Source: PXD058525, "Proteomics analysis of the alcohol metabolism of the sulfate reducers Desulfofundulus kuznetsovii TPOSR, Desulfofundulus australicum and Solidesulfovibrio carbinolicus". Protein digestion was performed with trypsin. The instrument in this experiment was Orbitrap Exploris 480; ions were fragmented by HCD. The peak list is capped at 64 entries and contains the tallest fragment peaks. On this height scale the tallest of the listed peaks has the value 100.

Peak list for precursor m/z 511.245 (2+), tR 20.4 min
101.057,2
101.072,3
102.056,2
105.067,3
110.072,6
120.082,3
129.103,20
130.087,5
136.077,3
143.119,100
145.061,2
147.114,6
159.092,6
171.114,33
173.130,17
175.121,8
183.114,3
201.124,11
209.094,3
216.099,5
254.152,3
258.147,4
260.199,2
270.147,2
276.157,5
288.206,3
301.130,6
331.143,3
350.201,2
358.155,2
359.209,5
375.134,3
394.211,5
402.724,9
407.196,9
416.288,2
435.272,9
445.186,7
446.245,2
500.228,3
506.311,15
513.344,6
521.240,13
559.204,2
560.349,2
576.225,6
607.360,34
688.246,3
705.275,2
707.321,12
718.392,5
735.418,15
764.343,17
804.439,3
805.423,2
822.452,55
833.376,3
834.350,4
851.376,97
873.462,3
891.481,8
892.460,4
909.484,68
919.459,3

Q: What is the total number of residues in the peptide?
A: Residue count: 9.

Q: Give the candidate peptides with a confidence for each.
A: AVSGWNMEK
Estimated confidence: very strong
Other candidates: none

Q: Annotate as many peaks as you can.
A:
102.056 → imm(E)
129.103 → y1-H2O
130.087 → y1-NH3
143.119 → a2
145.061 → SG internal
147.114 → y1
159.092 → imm(W)
171.114 → b2
258.147 → b3
276.157 → y2
301.130 → WN internal
331.143 → SGW internal
358.155 → GWN internal
375.134 → NME internal
407.196 → y3
445.186 → SGWN internal
521.240 → y4
707.321 → y5
764.343 → y6
834.350 → y7-NH3
851.376 → y7

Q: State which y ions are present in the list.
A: y1, y2, y3, y4, y5, y6 and y7.

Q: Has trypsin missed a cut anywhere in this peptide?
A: Zero.